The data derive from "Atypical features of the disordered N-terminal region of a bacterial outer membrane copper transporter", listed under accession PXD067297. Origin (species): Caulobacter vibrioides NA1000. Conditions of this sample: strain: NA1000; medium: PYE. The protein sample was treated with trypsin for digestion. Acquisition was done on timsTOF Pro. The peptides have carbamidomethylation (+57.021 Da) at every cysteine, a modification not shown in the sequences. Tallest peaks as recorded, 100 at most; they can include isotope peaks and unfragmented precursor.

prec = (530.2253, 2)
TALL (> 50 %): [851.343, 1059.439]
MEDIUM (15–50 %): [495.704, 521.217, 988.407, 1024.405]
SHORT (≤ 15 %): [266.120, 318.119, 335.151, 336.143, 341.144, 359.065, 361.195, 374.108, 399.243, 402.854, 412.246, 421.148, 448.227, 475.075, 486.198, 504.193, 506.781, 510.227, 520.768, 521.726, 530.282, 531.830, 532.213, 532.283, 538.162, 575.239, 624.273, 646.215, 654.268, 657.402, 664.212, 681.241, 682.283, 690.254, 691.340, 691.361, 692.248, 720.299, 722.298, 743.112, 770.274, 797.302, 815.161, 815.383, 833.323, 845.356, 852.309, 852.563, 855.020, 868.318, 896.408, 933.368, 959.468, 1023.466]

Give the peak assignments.
1059.439: precursor
851.343: y7
988.407: y8
521.217: y4
486.198: y8-NH3^2
681.241: y5
504.193: y4-NH3
664.212: y5-NH3
335.151: y2
318.119: y2-NH3
266.120: b3
833.323: y7-H2O
361.195: b4-H2O

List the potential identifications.
AHGLCADCR, near certain

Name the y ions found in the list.
y2, y4, y5, y7 and y8.

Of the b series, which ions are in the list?
b3.

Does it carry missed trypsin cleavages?
Zero missed sites.